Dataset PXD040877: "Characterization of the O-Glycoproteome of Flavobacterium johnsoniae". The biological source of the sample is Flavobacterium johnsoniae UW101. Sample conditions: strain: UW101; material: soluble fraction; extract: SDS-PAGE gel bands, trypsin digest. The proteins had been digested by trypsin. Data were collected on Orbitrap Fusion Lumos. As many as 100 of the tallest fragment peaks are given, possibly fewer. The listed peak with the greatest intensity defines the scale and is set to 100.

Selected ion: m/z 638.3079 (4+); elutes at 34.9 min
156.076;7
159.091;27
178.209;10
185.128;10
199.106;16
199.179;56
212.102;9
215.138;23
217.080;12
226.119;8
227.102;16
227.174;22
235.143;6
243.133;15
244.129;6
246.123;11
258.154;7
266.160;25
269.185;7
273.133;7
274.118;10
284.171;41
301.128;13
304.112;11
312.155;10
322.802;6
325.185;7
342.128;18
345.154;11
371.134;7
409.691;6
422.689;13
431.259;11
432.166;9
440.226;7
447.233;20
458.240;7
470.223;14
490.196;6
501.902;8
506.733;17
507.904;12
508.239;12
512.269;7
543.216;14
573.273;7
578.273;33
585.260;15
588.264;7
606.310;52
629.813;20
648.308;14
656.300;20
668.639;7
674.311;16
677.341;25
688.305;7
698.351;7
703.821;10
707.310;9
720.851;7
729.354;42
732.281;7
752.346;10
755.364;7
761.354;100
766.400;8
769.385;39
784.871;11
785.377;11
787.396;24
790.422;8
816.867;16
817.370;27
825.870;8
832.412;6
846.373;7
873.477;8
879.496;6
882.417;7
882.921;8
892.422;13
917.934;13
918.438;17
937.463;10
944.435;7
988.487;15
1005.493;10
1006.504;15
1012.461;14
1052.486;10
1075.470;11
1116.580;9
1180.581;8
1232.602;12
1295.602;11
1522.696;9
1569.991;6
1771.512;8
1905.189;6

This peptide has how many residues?
A total of 21 residues.

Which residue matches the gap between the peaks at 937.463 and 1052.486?
A gap of 115.023 fits aspartate (D), residue mass 115.027.

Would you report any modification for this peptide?
Yes, as follows: oxidation on M15.

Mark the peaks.
  284.171 y2
  447.233 y3
  578.273 y4
  677.341 y5
  790.422 y6
  937.463 y7
  1052.486 y8
  1180.581 y9
  1295.602 y10
  648.308 y10++
  761.354 y12++
  507.904 y12+++
  825.870 y13++
  882.417 y14++
  917.934 y15++
  227.174 b2
  787.396 b7
  266.160 y2-H2O
  988.487 y8-CH4SO
  1116.580 y9-CH4SO
  703.821 y11-H2O++
  729.354 y12-CH4SO++
  752.346 y12-H2O++
  816.867 y13-H2O++
  817.370 y13-NH3++
  512.269 b5-H2O
  698.351 b6-H2O
  769.385 b7-H2O
  199.179 a2
  185.128 int(AL)
  199.106 int(EP-CO)
  215.138 int(LT)
  217.080 int(TD)
  227.102 int(EP)
  243.133 int(LE)
  244.129 int(DK)
  246.123 int(SW-CO)
  273.133 int(YH-CO)
  274.118 int(SW)
  301.128 int(YH)
  304.112 int(TDS)
  342.128 int(PED)
  345.154 int(SWA)
  432.166 int(MYH)
  458.240 int(SWAL)
  470.223 int(PEDK)
  732.281 int(PEDKDM(ox))
  159.091 immonium W
  508.239 y12+++ M+1
  882.921 y14++ M+1
  918.438 y15++ M+1

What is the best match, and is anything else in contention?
{"ILTDSWALEPEDKDM(ox)IVMYHK": "99%"}